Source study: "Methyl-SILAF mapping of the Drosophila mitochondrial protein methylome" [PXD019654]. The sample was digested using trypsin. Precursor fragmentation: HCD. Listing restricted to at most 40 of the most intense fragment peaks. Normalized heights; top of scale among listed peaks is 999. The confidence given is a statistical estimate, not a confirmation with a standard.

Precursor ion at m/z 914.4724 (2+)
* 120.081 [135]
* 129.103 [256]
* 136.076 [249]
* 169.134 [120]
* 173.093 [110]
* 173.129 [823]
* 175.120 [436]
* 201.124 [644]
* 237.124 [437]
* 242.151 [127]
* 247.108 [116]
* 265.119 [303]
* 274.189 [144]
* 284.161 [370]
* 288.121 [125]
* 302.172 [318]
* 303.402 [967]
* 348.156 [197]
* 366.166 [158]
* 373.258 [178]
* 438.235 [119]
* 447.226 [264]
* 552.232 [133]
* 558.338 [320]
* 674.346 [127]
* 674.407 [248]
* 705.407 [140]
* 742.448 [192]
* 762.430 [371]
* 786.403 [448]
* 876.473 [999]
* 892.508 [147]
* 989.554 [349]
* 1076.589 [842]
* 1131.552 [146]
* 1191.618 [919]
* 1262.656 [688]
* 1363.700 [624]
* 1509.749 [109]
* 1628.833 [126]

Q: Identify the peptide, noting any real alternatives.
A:
#1 TVTYTADSINGFNAVVR: confident

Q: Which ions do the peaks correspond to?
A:
175.120: y(1)
274.189: y(2)
373.258: y(3)
558.338: y(5)
705.407: y(6)
762.430: y(7)
876.473: y(8)
989.554: y(9)
1076.589: y(10)
1191.618: y(11)
1262.656: y(12)
1363.700: y(13)
201.124: b(2)
302.172: b(3)
1509.749: y(14)-NH3
284.161: b(3)-H2O
447.226: b(4)-H2O
173.129: a(2)
173.093: TA internal
237.124: TY-CO internal
247.108: TY-H2O internal
265.119: TY internal
288.121: TAD internal
348.156: TYT-H2O internal
366.166: TYT internal
120.081: imm. F
136.076: imm. Y

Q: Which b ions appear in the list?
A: b2 and b3.